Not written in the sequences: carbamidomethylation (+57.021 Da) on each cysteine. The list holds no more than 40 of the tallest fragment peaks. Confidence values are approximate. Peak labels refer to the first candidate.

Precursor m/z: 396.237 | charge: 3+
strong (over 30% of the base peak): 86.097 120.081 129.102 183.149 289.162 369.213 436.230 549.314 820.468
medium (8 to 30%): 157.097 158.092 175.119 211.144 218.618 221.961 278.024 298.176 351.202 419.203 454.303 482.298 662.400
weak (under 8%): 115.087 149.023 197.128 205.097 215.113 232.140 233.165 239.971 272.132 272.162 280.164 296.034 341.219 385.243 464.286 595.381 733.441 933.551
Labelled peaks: y1 +R 175.119 | y2 +G 232.140 | y3 +G 289.162 | y4 +F 436.230 | y4++ 218.618 | y5 +L 549.314 | y6 +I 662.400 | y7 +A 733.441 | y8 +S 820.468 | y9 +I 933.551 | b2 +GV 157.097 | y1-NH3 158.092 | y2-NH3 215.113 | y3-NH3 272.132 | y4-NH3 419.203 | a2 129.102 | internal-PI-CO 183.149 | internal-VP 197.128 | internal-FG 205.097 | internal-PI 211.144 | internal-ISA 272.162 | internal-PIS-H2O 280.164 | internal-PIS 298.176 | internal-PISA 369.213 | internal-ISAI 385.243 | internal-PISAI 482.298 | internal-PISAIL 595.381 | Imm-L/I 86.097 | Imm-F 120.081
Proposed peptide: GVPISAILFGGR 0.99
Molecular formula: C55H91N15O14
Calculated monoisotopic mass: 1185.6870 Da
Bond coverage: 10 of 11
Protein match: Phosphoenolpyruvate carboxykinase [GTP] (pckG, Q0RCJ7)
Protein positions: 409-420
Protein's organism: Frankia alni

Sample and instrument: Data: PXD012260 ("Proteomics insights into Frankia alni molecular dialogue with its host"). Biological source: Frankia alni ACN14a. Cleaved with trypsin. Source instrument: Q Exactive.